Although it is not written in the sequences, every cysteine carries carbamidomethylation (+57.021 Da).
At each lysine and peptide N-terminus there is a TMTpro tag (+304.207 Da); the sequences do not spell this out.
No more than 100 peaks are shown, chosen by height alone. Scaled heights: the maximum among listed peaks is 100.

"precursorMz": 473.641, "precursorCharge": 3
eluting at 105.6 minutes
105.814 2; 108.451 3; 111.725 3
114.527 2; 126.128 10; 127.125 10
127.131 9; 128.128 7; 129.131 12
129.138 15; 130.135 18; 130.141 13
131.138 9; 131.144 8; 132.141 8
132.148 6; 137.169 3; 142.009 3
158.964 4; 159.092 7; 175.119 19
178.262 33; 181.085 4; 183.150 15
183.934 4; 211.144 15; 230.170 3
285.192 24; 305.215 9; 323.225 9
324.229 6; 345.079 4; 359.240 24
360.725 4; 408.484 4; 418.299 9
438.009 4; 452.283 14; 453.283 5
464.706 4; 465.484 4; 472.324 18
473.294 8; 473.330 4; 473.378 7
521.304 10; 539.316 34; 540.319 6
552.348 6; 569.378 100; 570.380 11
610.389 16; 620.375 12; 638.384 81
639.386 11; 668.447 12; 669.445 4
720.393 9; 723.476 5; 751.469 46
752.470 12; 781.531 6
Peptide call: FSVLVPLLAR
P(correct): 99%
Formula: C62[13C]7H116N14[15N]2O15; Intensity explained: 80%; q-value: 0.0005; From protein: Peroxisomal coenzyme A diphosphatase NUDT7 (Nudt7, Q99P30); Protein's organism: Mus musculus
Fragment ions:
  175.12 y1
  359.24 y3
  569.38 y5
  285.19 y5^2
  668.45 y6
  781.53 y7
  452.28 b1
  539.32 b2
  638.38 b3
  751.47 b4
  552.35 y5-17
  521.30 b2-18
  620.38 b3-18
  610.39 a3
  723.48 a4
  183.15 internal PL-28
  211.14 internal PL
  324.23 internal PLL
  305.22 whole tag
  126.13 reporter
  127.13 reporter
  127.13 reporter
  128.13 reporter
  129.13 reporter
  129.14 reporter
  130.14 reporter
  130.14 reporter
  131.14 reporter
  131.14 reporter
  132.14 reporter
  132.15 reporter
  453.28 b1 iso1
  540.32 b2 iso1
  570.38 y5 iso1
  639.39 b3 iso1
  669.45 y6 iso1
  752.47 b4 iso1

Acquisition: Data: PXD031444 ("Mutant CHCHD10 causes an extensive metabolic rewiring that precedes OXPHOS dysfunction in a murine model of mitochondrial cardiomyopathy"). Biological source: Mus musculus. Recorded for this sample: material: heart. Peptides were generated by digestion with trypsin. Run on Orbitrap Fusion Lumos, fragmented with HCD.